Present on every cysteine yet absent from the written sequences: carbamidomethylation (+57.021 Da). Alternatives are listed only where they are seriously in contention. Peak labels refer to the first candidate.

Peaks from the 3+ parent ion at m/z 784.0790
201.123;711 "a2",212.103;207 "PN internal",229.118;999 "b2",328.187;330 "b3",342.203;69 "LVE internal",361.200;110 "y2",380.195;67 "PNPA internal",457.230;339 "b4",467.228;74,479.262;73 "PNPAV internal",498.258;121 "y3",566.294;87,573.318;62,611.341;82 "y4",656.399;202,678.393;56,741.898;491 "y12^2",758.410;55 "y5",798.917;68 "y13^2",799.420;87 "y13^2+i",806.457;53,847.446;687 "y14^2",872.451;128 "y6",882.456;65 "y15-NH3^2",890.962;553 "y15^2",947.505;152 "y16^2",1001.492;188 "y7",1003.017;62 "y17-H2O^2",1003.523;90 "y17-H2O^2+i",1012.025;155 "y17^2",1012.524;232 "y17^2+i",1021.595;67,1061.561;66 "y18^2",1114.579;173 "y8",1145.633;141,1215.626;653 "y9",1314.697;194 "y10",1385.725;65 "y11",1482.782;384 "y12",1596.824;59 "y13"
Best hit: DLVEISPNPAVTLENFLHWR - 99%
Molecular formula: C108H164N28O31
Calculated mass: 2349.2117 Da
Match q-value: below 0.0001
Species: Homo sapiens
Precursor neutral mass: 2349.215 Da
Order not fixed by the main ion series: D1-L2, W19-R20

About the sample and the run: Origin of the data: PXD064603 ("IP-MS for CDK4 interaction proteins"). The sample originates from Homo sapiens. Protein digestion was performed with trypsin. MS2 spectra: HCD, acquired on Orbitrap Fusion Lumos.